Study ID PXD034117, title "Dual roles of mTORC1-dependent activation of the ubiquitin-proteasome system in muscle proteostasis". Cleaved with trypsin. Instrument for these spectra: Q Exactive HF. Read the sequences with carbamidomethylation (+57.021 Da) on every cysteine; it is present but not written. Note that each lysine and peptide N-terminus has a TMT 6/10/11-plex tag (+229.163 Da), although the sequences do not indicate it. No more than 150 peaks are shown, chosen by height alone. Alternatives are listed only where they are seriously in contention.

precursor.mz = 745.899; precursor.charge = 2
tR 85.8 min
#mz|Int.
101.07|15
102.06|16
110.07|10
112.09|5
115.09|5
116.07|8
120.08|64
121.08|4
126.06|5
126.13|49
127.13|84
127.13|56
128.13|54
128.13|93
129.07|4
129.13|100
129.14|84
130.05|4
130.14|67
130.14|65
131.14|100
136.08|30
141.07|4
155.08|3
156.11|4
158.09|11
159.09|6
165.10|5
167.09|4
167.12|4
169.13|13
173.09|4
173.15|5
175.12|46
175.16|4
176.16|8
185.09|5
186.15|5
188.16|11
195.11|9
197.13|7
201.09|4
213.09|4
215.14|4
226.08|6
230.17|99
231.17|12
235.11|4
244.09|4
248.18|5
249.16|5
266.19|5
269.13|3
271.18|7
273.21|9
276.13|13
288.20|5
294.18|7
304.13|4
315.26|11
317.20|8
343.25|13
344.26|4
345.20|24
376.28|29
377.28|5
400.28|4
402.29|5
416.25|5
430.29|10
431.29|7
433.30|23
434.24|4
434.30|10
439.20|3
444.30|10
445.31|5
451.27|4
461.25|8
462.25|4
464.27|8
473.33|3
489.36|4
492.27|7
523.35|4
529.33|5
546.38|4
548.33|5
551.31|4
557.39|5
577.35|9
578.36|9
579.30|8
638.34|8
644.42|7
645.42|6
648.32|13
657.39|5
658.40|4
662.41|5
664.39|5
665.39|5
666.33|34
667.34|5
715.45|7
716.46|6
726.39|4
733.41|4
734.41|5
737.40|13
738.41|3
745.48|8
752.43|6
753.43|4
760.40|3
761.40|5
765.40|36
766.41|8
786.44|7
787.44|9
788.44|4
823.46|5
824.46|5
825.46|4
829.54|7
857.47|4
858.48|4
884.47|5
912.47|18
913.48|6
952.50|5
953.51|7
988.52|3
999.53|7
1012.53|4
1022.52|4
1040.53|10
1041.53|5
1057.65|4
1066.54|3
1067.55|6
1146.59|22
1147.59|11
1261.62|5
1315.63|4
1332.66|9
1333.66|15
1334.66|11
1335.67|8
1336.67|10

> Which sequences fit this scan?
DFSSVFQYLR
Reliability: 0.99

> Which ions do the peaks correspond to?
131.14 (reporter); 129.13 (reporter); 230.17 (tag ion); 128.13 (reporter); 127.13 (reporter); 129.14 (reporter); 130.14 (reporter); 130.14 (reporter); 120.08 (imm. F); 127.13 (reporter); 128.13 (reporter); 126.13 (reporter); 175.12 (y1); 765.40 (b5); 666.33 (b4); 136.08 (imm. Y); 345.20 (b1); 1146.59 (y9); 912.47 (b6); 101.07 (imm. Q); 737.40 (a5); 648.32 (b4-H2O); 231.17 (tag ion+i); 158.09 (y1-NH3); 1147.59 (y9+i); 1040.53 (b7); 766.41 (b5+i); 317.20 (a1); 579.30 (b3); 464.27 (a2); 638.34 (a4); 492.27 (b2); 999.53 (y8); 271.18 (y2-NH3); 913.48 (b6+i); 667.34 (b4+i); 1041.53 (b7+i); 112.09 (imm. R-NH3); 288.20 (y2); 884.47 (a6); 726.39 (y5); 121.08 (imm. F+i); 551.31 (a3); 434.24 (y3-NH3); 451.27 (y3); 1022.52 (b7-H2O); 1012.53 (a7); 738.41 (a5+i); 439.20 (int FQY)
Further peaks fit a co-eluting peptide: LTLSALLDGK/2 at m/z 744.98, with 376.28 (y1); 433.30 (y2); 444.30 (b2); 548.33 (y3); 557.39 (b3); 644.42 (b4); 715.45 (b5)